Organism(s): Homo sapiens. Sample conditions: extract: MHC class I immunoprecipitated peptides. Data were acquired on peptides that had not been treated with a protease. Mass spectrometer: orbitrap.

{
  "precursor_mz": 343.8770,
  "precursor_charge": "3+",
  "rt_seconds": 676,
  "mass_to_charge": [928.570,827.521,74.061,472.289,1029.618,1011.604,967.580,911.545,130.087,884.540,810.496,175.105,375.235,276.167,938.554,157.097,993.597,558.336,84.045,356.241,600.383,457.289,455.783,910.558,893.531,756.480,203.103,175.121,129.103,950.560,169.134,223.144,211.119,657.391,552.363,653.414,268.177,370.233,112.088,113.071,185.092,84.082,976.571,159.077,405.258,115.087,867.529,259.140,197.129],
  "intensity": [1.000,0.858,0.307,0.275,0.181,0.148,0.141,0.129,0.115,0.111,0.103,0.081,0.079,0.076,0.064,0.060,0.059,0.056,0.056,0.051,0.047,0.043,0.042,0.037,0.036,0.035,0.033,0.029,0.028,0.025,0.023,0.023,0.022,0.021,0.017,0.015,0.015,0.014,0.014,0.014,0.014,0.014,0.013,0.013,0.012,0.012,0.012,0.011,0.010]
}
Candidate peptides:
* TTARKPVTR, 99%
Monoisotopic mass: 1028.6091 Da
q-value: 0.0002
Species: Homo sapiens
Annotation:
* 928.570 = y8
* 827.521 = y7
* 74.061 = a1
* 472.289 = y4
* 1029.618 = p
* 911.545 = y8-NH3
* 810.496 = y7-NH3
* 175.105 = a2
* 375.235 = y3
* 276.167 = y2
* 558.336 = b5
* 356.241 = int. ARK
* 600.383 = y5
* 457.289 = int. TARK
* 455.783 = y8-H2O++
* 910.558 = y8-H2O
* 756.480 = y6
* 203.103 = b2
* 175.121 = y1
* 169.134 = int. PV-CO
* 370.233 = y6-NH3++
* 112.088 = R-NH3 immonium
* 185.092 = b2-H2O
* 84.082 = K-NH3 immonium
* 405.258 = y7-H2O++
* 259.140 = y2-NH3
* 197.129 = int. PV